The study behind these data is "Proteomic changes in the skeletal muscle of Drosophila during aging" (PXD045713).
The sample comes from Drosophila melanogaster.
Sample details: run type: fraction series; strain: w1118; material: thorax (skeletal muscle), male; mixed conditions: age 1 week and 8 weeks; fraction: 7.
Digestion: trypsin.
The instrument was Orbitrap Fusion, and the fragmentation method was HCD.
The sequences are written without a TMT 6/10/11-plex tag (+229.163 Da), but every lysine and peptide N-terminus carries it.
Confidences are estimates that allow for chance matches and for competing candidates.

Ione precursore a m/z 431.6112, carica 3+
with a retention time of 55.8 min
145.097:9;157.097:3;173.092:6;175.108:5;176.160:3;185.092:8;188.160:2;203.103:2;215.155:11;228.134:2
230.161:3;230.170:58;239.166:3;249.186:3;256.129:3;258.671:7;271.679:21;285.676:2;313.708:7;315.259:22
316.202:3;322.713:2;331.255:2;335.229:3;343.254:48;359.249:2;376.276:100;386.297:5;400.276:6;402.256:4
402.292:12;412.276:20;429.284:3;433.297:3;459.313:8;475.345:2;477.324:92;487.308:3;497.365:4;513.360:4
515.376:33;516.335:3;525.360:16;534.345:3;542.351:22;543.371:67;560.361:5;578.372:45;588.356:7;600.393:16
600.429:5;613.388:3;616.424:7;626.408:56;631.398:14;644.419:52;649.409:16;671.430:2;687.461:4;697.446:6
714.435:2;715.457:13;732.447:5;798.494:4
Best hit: ISITATTK [very high]
Mods: only the fixed ones; Elemental formula: C52[13C]8H107N11[15N]2O17; Precursor mass error: +0.1 ppm; Share of listed intensity explained: 81%; Backbone bonds with an ion: 6 of 7; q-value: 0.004; Observed mass: 1291.812 Da; Stretches of unproven order: S2-I3
Matched peaks: y1 = 376.276 | y2 = 477.324 | y2(2+) = 239.166 | y3 = 578.372 | y4 = 649.409 | b1 = 343.254 | b3 = 543.371 | b4 = 644.419 | b5 = 715.457 | y1-NH3 = 359.249 | y2-H2O = 459.313 | y2-H2O(2+) = 230.161 | y3-H2O = 560.361 | y4-H2O = 631.398 | y4-H2O(2+) = 316.202 | y5-H2O = 732.447 | b2-H2O = 412.276 | b3-H2O = 525.360 | b4-H2O = 626.408 | b5-H2O = 697.446 | b6-H2O = 798.494 | a1 = 315.259 | a2 = 402.292 | a3 = 515.376 | a4 = 616.424 | a5 = 687.461 | TA-CO internal = 145.097 | TA internal = 173.092 | TT-CO internal = 175.108 | TT-H2O internal = 185.092 | TT internal = 203.103 | intact tag = 230.170